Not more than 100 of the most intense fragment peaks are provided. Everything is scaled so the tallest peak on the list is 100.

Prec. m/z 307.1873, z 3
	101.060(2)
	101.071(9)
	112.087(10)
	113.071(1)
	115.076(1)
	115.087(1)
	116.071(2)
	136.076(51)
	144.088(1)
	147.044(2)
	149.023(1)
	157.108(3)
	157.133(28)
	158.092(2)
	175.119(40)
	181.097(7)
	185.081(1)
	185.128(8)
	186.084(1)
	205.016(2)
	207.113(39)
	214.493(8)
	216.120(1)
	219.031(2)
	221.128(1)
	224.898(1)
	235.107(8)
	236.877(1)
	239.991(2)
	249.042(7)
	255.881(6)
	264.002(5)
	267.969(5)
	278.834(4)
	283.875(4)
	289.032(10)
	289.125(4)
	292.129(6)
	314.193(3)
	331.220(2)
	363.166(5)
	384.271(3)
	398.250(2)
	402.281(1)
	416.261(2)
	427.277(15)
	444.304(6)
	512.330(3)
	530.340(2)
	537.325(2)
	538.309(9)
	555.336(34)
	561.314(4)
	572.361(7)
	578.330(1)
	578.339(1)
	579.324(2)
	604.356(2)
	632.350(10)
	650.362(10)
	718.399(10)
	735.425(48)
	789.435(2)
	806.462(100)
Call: LAYQIRR
Confidence in the match: 0.99
Molecular formula: C41H70N14O10; Calculated monoisotopic mass: 918.5399 Da; Precursor error: +0.1 ppm; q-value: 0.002; Protein's organism: Synechocystis sp.; Neutral mass: 918.540 Da
What each peak is: 806.462: y6, 136.076: imm(Y), 735.425: y5, 175.119: y1, 207.113: int(AY-CO), 555.336: y4-NH3, 157.133: a2, 427.277: y3-NH3, 112.087: imm(R-NH3), 718.399: y5-NH3, 101.071: imm(Q), 185.128: b2, 235.107: int(AY), 572.361: y4, 292.129: int(YQ), 444.304: y3, 363.166: int(AYQ), 561.314: int(YQIR), 314.193: y2-NH3, 157.108: y1-H2O, 331.220: y2, 789.435: y6-NH3, 398.250: int(QIR), 158.092: y1-NH3

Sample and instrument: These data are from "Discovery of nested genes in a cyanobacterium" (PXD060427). Sample species: Synechocystis sp. PCC 6803. The study combined ribosome profiling and deep proteomics to identify nested genes in the cyanobacterium Synechocystis sp. PCC 6803. FLAG-tagged proteins, including nested-gene products and their host-gene products, with sfGFP-FLAG as control, were expressed from a rhamnose-inducible plasmid and subjected to anti-FLAG co-immunoprecipitation in triplicate. High-density culture, rhamnose induction 24 h, bead lysis, DDM solubilisation, anti-FLAG M2 co-IP, FLAG peptide elution; Lys-C/trypsin digestion, StageTip cleanup; EASY-nLC 1200 C18 36 min gradient, Q Exactive HF DDA top7 HCD. Sample conditions: strain: PCC 6803 wild type; material: cells; genotype: wild type carrying rhamnose-inducible FLAG-tagged protein plasmid; medium: CD medium, high-density cultivation; time: 24 h after rhamnose induction; extract: anti-FLAG co-immunoprecipitation eluate. The proteins were cleaved with trypsin. Instrument: Q Exactive HF. Peaks come from MaxQuant's processed lists, in which most multiply charged fragments are given as 1+.